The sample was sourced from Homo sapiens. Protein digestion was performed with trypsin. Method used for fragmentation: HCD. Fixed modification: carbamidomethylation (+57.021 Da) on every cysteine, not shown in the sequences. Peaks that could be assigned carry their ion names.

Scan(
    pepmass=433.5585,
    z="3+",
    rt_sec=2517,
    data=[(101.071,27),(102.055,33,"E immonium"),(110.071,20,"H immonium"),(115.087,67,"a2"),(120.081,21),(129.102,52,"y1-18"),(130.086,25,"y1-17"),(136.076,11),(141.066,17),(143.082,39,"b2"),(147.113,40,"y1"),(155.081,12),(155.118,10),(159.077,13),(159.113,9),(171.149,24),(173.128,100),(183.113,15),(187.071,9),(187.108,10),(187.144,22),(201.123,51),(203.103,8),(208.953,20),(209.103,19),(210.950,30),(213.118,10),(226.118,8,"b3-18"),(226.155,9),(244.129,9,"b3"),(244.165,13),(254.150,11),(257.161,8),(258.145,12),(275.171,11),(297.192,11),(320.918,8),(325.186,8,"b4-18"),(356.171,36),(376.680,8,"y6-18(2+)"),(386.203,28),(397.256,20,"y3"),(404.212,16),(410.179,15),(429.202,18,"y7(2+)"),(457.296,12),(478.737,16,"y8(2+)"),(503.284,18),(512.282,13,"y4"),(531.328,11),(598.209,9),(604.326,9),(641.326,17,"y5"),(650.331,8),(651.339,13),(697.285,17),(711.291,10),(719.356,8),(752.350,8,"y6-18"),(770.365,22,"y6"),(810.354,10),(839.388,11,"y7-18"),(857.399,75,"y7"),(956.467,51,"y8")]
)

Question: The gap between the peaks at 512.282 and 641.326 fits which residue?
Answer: The gap comes to 129.044. The residue that fits is glutamate (E), residue mass 129.043.

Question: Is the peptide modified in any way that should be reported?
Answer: Nope.

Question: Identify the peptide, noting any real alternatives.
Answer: AATVVSEEDHLK - confident

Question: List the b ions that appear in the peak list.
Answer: b2 and b3.

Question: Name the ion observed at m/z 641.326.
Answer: The annotation at m/z 641.326 is y5, which stands for the last 5 residues (EDHLK), charge 1+.

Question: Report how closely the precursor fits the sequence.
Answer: With a calculated m/z of 433.5577, the error comes to +1.7 ppm.

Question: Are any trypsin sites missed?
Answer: Zero.